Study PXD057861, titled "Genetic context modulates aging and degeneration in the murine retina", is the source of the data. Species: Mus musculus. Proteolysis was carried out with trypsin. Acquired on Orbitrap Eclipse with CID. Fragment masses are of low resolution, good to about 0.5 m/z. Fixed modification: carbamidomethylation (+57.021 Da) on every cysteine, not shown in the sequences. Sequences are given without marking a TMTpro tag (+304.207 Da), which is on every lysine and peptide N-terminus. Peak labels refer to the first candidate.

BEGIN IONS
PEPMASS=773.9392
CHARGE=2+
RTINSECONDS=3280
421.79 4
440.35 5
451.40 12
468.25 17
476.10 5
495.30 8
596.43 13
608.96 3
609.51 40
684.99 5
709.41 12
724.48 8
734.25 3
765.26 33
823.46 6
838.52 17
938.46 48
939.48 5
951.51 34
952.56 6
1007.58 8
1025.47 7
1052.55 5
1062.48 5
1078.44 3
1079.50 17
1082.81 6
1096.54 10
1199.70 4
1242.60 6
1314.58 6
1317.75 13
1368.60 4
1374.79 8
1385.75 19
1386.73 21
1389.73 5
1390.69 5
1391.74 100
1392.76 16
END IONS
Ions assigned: 938.46 (b5); 609.51 (y3); 951.51 (y6); 765.26 (precursor-18(2+)); 468.25 (b1); 1079.50 (y7 or b7-17); 838.52 (y5); 596.43 (b2); 709.41 (b3); 451.40 (y1); 1096.54 (b7); 1007.58 (b6-18); 724.48 (y4); 1025.47 (b6); 823.46 (b4); 952.56 (y6 isotope); 939.48 (b5 isotope); 440.35 (a1); 1062.48 (y7-17); 1078.44 (b7-18)
Ranked matches:
- YQLNDSAK (0.99)
Modified residues: only the fixed ones; Molecular formula: C56[13C]14H113N13[15N]4O21; Precursor mass error: -0.6 ppm; Share of listed intensity explained: 56%; Bonds covered: 7 of 7; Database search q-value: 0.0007; Precursor neutral mass: 1545.864 Da; Stretches of unproven order: none